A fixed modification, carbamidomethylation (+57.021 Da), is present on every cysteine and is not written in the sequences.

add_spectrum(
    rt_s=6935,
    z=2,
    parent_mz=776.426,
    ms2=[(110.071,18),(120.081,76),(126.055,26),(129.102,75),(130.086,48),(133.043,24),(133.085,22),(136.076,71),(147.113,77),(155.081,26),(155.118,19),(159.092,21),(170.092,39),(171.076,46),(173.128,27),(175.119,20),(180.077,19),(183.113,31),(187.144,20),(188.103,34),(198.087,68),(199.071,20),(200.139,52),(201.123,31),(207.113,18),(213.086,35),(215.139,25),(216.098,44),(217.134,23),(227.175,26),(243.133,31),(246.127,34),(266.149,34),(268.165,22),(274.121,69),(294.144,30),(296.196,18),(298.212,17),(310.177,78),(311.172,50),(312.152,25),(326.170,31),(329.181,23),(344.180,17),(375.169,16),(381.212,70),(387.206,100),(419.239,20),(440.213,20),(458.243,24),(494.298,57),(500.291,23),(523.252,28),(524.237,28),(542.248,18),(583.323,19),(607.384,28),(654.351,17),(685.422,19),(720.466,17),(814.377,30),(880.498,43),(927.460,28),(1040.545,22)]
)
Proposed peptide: QSLETICLLLAYK (99%)
Modified residues: only the fixed ones; Elemental formula: C70H118N16O21S; Calculated mass: 1550.8378 Da; Matched intensity: 68%; Bonds covered: 9 of 12; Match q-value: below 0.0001; Observed mass: 1550.837 Da
Explained peaks: 387.206 -> internal-ICL | 310.177 -> y2 | 147.113 -> y1 | 129.102 -> y1-H2O | 136.076 -> Imm-Y | 381.212 -> y3 | 274.121 -> internal-IC | 198.087 -> b2-H2O | 494.298 -> y4 | 311.172 -> b3-H2O | 130.086 -> y1-NH3 | 216.098 -> b2 | 880.498 -> y7 | 188.103 -> a2 | 246.127 -> internal-IC-CO | 326.170 -> internal-LET-H2O | 201.123 -> internal-SL | 243.133 -> internal-LE | 183.113 -> internal-SL-H2O | 814.377 -> b7-H2O | 607.384 -> y5 | 927.460 -> b8-H2O | 173.128 -> internal-SL-CO | 227.175 -> internal-LL | 215.139 -> internal-TI | 312.152 -> b3-NH3 | 133.043 -> Imm-C(cam) | 500.291 -> internal-ICLL | 329.181 -> b3 | 1040.545 -> b9-H2O | 199.071 -> b2-NH3 | 440.213 -> b4-H2O | 187.144 -> internal-TI-CO | 542.248 -> b5-NH3 | 654.351 -> b6-H2O | 720.466 -> y6 | 298.212 -> internal-LLA | 344.180 -> internal-LET | 375.169 -> internal-TIC

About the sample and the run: Sample: Homo sapiens. Conditions of this sample: strain: MO3.13 oligodendroglial cell line; material: cells; treatment: untreated control; medium: DMEM high glucose with 10% FBS. Protein digestion was performed with trypsin. Instrument: Q Exactive, HCD.